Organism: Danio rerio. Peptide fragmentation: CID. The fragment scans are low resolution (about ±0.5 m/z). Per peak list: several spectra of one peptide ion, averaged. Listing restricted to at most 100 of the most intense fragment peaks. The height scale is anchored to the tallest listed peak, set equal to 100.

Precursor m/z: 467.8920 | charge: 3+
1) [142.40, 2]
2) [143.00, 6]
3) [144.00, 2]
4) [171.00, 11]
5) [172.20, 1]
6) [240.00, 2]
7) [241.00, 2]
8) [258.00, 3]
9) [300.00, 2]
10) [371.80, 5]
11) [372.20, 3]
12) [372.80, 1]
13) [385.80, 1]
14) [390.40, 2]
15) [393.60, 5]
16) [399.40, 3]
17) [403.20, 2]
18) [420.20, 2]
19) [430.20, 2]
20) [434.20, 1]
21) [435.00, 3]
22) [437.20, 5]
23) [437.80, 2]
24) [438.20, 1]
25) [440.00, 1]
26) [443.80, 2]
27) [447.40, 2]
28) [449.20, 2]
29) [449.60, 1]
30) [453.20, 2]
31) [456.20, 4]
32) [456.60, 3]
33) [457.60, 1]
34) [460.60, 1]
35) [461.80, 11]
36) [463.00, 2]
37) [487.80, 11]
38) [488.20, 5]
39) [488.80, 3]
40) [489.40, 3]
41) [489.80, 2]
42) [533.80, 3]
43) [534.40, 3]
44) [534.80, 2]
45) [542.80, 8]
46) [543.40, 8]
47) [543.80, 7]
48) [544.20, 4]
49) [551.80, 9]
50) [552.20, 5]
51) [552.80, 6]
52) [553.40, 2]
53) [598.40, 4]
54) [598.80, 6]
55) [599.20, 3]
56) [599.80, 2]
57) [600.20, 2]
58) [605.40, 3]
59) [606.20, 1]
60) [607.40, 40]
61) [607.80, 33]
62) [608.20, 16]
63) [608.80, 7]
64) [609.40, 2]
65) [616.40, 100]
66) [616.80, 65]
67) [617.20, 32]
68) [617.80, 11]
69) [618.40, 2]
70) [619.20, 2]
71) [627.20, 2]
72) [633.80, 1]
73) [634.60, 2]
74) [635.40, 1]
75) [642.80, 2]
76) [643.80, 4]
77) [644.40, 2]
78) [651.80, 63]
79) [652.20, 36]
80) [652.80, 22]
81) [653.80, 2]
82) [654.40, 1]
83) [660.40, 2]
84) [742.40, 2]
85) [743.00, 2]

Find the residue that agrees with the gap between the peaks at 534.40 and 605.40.
Measured gap 71.00 versus residue mass 71.04: a match to alanine (A).

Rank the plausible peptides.
VAEQTMHAMQQK
How sure: very high
Competing matches: none

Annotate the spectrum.
616.40  y10++
651.80  y11++
607.40  y10-H2O++
487.80  y8++
171.00  b2
461.80  parent-H2O+++
551.80  y9++
542.80  y9-H2O++
371.80  y6++
437.20  y7++
534.40  y4
605.40  y5
403.20  y3
742.40  y6

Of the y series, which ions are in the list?
y3, y4, y5, y6, y7, y8, y9, y10 and y11.